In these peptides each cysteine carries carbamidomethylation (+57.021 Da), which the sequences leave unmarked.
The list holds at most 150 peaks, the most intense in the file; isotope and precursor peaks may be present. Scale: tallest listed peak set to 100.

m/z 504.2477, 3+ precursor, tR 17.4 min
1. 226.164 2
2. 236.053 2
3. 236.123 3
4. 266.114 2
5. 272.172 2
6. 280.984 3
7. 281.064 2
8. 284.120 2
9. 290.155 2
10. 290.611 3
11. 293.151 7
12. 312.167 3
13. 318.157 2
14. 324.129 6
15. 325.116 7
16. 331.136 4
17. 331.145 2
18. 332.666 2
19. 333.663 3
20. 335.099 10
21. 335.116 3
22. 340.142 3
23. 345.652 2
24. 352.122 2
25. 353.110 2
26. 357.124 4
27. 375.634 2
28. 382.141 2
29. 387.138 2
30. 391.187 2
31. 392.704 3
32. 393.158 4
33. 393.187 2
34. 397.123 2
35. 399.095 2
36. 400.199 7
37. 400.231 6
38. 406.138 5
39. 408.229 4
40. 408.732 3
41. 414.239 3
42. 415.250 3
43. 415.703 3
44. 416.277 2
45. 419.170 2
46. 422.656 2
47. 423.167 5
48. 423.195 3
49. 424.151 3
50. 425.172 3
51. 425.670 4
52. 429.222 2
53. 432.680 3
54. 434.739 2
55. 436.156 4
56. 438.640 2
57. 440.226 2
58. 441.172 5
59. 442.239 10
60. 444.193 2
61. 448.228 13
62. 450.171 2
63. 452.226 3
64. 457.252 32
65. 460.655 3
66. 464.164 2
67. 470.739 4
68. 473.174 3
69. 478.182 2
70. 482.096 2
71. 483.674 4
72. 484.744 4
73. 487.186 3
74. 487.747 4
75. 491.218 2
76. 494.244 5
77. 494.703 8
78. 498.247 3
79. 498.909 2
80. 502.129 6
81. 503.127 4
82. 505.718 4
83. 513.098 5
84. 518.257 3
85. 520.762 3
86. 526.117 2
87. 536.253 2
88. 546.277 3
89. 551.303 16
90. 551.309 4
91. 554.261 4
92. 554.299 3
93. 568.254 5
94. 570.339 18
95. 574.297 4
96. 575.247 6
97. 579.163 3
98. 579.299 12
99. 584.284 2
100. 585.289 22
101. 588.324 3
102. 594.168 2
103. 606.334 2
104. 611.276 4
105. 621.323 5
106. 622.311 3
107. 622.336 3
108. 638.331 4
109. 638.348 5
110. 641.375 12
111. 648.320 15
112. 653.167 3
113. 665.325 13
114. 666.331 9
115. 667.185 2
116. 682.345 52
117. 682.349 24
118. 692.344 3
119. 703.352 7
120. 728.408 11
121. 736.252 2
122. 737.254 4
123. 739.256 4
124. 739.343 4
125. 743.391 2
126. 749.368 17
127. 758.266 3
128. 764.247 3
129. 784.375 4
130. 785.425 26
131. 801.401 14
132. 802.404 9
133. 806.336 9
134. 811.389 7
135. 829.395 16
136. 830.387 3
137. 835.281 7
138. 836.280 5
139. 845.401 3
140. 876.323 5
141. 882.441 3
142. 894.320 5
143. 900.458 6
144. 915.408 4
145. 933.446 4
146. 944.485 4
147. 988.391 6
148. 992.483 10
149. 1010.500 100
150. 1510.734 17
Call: GRVEHSYPHSWR
Probability correct: 99%
Modified residues: none | Molecular formula: C67H95N23O18 | Intensity explained: 28% | Backbone bonds with an ion: 6 of 11 | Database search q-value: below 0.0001 | Protein match: Isoleucine--tRNA ligase (ileS, Q9AAA5) | Species: Caulobacter vibrioides | Precursor neutral mass: 1509.721 Da | Order not fixed by the main ion series: G1-E4, S10-R12
Assignments:
682.345: y5
585.289: y4
1510.734: prec
551.303: a5
829.395: b7
648.320: b6-H2O
801.401: a7
448.228: y3
665.325: y5-NH3
579.299: b5
442.239: b4
666.331: y5-NH3 iso1
802.404: a7 iso1
293.151: y4++
811.389: b7-H2O
568.254: y4-NH3
915.408: y7-NH3
845.401: y6
333.663: b6++
498.247: prec-H2O+++
332.666: y5-H2O++
290.155: b5++

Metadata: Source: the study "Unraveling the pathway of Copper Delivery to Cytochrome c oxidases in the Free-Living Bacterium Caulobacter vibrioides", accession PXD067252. Organism(s): Caulobacter vibrioides NA1000. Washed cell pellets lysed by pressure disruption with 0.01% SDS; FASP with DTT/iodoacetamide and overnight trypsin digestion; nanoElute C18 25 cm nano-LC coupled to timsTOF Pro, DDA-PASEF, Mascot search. Conditions of this sample: strain: NA1000; material: whole cells. Digestion of the proteins employed trypsin. The peptides were measured on timsTOF Pro.